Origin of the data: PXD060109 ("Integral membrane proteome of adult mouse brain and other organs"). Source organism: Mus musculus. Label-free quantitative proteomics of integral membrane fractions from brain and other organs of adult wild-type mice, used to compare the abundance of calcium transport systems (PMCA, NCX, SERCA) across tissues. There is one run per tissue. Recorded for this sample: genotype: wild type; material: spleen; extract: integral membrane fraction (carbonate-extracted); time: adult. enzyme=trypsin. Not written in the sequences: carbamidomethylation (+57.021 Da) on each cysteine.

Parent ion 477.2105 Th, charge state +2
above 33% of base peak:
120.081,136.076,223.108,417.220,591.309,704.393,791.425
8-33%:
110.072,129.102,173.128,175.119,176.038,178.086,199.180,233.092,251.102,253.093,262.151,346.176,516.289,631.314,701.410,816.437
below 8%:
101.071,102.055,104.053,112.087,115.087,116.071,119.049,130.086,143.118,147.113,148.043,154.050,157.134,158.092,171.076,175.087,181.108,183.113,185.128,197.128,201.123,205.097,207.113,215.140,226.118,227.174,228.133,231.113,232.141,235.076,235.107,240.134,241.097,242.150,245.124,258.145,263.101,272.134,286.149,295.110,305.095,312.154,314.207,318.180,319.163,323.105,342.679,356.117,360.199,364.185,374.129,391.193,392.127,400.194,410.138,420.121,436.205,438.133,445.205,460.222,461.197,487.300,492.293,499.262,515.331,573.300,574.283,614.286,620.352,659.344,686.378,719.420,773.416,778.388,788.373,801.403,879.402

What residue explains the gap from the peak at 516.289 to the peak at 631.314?
The two peaks differ by 115.025; this matches aspartate (D), residue mass 115.027.

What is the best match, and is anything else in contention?
[Formyl]-M[Oxidation]FDVGGQR
Probability correct: 90%
Could also be: none

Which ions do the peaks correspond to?
101.071 imm(Q), 104.053 imm(M), 112.087 imm(R-NH3), 120.081 imm(F), 148.043 a_1, 158.092 y_1-NH3, 175.119 y_1, 176.038 b_1, 286.149 y_2-NH3, 295.110 a_2, 305.095 b_2-H2O, 323.105 b_2, 360.199 y_3, 400.194 y_4-NH3, 410.138 a_3, 417.220 y_4, 420.121 b_3-H2O, 438.133 b_3, 499.262 y_5-NH3, 516.289 y_5, 614.286 y_6-NH3, 631.314 y_6, 778.388 y_7